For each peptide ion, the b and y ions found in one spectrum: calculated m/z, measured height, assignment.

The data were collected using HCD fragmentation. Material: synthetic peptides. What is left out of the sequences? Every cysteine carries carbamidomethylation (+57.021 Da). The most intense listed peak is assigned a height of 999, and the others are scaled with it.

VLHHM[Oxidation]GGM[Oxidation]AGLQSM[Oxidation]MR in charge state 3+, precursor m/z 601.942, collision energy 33
1) 448.20:999 "b8++"
2) 668.29:995 "y5+"
3) 540.23:772 "y4+"
4) 512.23:693 "b10++"
5) 374.68:541 "b7++"
6) 838.39:417 "y7+"
7) 483.72:340 "b9++"
8) 781.37:248 "y6+"
9) 909.43:248 "y8+"
10) 1023.45:218 "b10+"
11) 175.12:166 "y1+"
12) 748.36:157 "b7+"
13) 213.16:142 "b2+"
14) 487.28:132 "b4+"
15) 306.16:125 "y2+"
16) 796.33:122 "y14++"
17) 350.22:106 "b3+"
18) 895.39:94 "b8+"
19) 453.19:73 "y3+"

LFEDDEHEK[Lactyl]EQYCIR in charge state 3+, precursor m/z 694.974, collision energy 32
1) 175.12:999 "y1+"
2) 261.16:951 "b2+"
3) 288.20:294 "y2+"
4) 954.90:63 "b14++"
5) 390.20:59 "b3+"
6) 1068.51:39 "y7+"
7) 886.36:33 "b7+"
8) 789.85:12 "y11++"
9) 608.26:6 "b9++"
10) 448.23:6 "y3+"

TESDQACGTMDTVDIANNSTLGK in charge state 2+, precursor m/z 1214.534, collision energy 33
1) 804.42:999 "y8+"
2) 1032.53:577 "y10+"
3) 733.38:348 "y7+"
4) 204.13:339 "y2+"
5) 917.51:338 "y9+"
6) 231.10:317 "b2+"
7) 317.22:252 "y3+"
8) 1478.72:241 "y14+"
9) 505.30:239 "y5+"
10) 619.34:238 "y6+"
11) 1232.65:221 "y12+"
12) 1579.76:209 "y15+"
13) 1636.78:200 "y16+"
14) 1347.68:172 "y13+"
15) 1131.60:168 "y11+"
16) 1796.82:159 "y17+"
17) 632.25:155 "b6+"
18) 318.13:134 "b3+"
19) 418.27:124 "y4+"